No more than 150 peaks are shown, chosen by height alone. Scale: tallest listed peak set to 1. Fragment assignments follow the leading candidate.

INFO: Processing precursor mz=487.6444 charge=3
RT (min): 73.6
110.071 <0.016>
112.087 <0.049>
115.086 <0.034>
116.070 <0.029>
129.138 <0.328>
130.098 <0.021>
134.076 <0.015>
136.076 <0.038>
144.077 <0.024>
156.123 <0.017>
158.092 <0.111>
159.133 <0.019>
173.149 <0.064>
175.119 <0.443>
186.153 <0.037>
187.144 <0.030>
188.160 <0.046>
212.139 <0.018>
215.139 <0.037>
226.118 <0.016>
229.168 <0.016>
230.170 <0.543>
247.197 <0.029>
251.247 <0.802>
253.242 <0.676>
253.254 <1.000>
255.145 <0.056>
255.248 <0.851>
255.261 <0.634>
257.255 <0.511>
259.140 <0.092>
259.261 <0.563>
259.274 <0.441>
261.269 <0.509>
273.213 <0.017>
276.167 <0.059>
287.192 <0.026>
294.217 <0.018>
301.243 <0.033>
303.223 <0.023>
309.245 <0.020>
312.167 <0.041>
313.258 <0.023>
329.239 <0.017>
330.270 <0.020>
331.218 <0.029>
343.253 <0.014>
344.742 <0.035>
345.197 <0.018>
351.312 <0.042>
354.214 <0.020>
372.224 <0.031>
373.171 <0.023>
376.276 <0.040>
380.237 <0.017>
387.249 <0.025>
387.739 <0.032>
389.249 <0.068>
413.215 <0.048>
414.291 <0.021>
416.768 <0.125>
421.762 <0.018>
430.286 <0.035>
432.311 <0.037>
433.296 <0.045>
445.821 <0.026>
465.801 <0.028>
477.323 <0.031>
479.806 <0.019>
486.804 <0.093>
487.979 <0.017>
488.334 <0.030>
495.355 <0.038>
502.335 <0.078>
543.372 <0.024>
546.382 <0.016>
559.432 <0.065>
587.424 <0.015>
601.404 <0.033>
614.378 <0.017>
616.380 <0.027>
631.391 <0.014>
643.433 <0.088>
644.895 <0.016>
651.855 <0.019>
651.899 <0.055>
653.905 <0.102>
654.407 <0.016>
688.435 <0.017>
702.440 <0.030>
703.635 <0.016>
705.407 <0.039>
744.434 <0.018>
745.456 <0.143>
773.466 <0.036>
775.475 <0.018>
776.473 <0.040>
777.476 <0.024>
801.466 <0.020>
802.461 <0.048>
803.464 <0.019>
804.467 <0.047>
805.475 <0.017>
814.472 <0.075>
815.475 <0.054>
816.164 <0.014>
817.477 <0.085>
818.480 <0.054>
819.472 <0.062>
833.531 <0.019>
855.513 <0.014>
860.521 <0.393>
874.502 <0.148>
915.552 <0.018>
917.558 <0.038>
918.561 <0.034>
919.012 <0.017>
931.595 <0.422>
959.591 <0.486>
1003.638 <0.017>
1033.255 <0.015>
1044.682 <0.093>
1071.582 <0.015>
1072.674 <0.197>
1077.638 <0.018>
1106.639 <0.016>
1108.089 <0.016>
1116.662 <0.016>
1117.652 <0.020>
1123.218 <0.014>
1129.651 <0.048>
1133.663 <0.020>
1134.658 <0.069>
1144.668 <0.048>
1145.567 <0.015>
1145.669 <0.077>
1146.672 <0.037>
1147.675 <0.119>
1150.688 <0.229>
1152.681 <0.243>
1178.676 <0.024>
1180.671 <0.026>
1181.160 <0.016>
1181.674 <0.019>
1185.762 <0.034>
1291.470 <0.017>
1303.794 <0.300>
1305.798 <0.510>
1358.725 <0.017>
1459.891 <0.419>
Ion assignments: y1 at 175.119; y2 at 276.167; y3 at 389.249; y4 at 502.335; y5 at 601.404; y6 at 688.435; y7 at 745.456; y8 at 874.502; b1 at 587.424; b1^2 at 294.217; b3^2 at 387.249; b4 at 860.521; b5 at 959.591; b6 at 1072.674; b7 at 1185.762; y1-NH3 at 158.092; y2-NH3 at 259.140; y3-NH3 at 372.224; b4-H2O^2 at 421.762; a1 at 559.432; a5 at 931.595; a6 at 1044.682; immonium R-NH3 at 112.087; cleaved tag at 230.170; tag reporter at 129.138
Match: (tmt)-K(tmt)EGSVILTR
Est. probability: 0.99
Mods: a TMT 6/10/11-plex tag on the N-terminus and a TMT 6/10/11-plex tag on K1 | Calculated monoisotopic mass: 1459.9128 Da | Intensity explained: 26% | Protein's organism: Mytilus galloprovincialis | Order not fixed by the main ion series: none

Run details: Taxonomy: Mytilus galloprovincialis. Conditions of this sample: material: oocytes; multiplexed conditions: seawater control, DMSO 1.5 M, ethylene glycol 1.5 M, each cryoprotectant with flash freezing or monitored slow freezing; fraction: 6. Proteins were digested with trypsin. Measurements were performed with LTQ Orbitrap Elite as the instrument.